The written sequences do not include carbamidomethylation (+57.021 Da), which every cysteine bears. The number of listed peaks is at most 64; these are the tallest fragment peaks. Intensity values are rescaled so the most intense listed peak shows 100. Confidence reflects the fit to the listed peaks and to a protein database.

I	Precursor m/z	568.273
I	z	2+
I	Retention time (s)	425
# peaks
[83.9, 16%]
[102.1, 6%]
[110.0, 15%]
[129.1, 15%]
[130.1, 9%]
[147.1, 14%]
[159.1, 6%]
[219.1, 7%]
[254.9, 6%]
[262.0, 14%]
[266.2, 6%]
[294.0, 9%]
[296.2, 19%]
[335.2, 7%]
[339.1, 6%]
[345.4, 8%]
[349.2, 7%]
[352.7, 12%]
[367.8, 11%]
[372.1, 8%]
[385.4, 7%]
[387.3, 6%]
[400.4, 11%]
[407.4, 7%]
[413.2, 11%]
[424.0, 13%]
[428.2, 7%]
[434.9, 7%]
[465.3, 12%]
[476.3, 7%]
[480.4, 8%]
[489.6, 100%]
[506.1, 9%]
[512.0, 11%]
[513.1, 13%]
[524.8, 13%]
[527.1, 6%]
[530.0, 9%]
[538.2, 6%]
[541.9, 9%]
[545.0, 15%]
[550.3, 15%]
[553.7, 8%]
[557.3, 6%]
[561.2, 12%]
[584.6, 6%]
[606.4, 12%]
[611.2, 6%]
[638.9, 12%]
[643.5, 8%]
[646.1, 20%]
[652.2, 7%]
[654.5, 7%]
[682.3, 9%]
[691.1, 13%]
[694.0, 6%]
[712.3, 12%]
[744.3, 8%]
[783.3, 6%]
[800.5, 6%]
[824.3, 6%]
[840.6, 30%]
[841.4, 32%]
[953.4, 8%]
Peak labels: y1+ +K = 147.1; y2+ +D = 262.0; y3+ +S = 349.2; y4+ +Y = 512.0; y5+ +V = 611.2; y6+ +T = 712.3; y7+ +A = 783.3; y9++ +HG = 489.6; y10++ +A = 524.8; b2+ +SA = 159.1; b3+ +H = 296.2; b5+ +GA = 424.0; y1-H2O+ = 129.1; b4-H2O+ = 335.2; H immonium = 110.0
Likeliest peptide: SAHGATVYSDK
Reliability: near certain, 99%
Monoisotopic mass: 1134.5306 Da
Explained intensity: 35%
Protein match: Leucine-zipper-like transcriptional regulator 1 (LZTR1, Q8N653)
Protein's organism: Homo sapiens
Neutral mass: 1134.531 Da
Residues whose order the peaks leave open: none

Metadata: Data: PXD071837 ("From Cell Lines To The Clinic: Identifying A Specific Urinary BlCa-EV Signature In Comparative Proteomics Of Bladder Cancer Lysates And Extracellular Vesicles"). The sample analysed here came from Homo sapiens. Digestion enzyme: trypsin. Spectra were recorded on Orbitrap Eclipse using HCD fragmentation. Fragment masses are of low resolution, good to about 0.5 m/z.